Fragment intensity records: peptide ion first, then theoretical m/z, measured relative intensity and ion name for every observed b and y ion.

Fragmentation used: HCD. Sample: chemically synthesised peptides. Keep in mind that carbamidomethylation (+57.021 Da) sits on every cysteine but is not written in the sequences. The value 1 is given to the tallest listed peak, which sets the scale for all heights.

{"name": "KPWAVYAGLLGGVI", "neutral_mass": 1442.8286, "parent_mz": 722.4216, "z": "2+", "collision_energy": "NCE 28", "mass_to_charge": [132.102,231.170,345.213,458.297,493.777,550.319,578.829,582.340,607.340,656.874,816.440,873.462,986.546,1099.630,1156.651,1213.673,1312.741], "abundance": [0.16,0.18,0.15,0.13,0.12,0.09,0.34,0.32,0.60,0.16,0.10,0.13,0.60,0.49,0.15,1.00,0.15], "assignment": ["y1+","y2+","y4+","y5+","b9++","b10++","b11++","b5+","b12++","b13++","b7+","b8+","b9+","b10+","b11+","b12+","b13+"]}

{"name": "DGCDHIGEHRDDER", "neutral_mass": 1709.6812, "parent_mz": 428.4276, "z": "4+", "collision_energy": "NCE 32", "mass_to_charge": [173.056,175.119,276.463,304.162,333.086,338.485,345.662,376.179,414.191,419.188,421.866,460.208,478.713,507.223,513.552,532.559,534.215,563.765,585.172,632.295,646.757,689.808,690.317], "abundance": [0.07,0.18,0.05,1.00,0.03,0.03,0.05,0.04,0.60,0.08,0.34,0.36,0.06,0.96,0.25,0.25,0.05,0.52,0.03,0.15,0.09,0.12,0.08], "assignment": ["b2+","y1+","y6+++","y2+","b3+","y8+++","y5++","y9+++","y6++","y3+","y10+++","y11+++","y7++","y8++","y12+++","y13+++","y4+","y9++","b5+","y10++","b11++","y11++","y5+"]}

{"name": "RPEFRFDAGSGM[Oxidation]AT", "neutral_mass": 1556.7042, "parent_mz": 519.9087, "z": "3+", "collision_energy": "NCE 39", "mass_to_charge": [120.066,191.103,254.161,343.690,383.204,417.224,474.738,510.257,538.767,582.283,610.794,684.312], "abundance": [0.36,0.10,0.06,0.06,0.09,0.02,0.44,0.07,0.11,0.15,1.00,0.09], "assignment": ["y1+","y2+","b2+","b5++","b3+","b6++","b7++","b8++","b9++","b10++","b11++","b12++"]}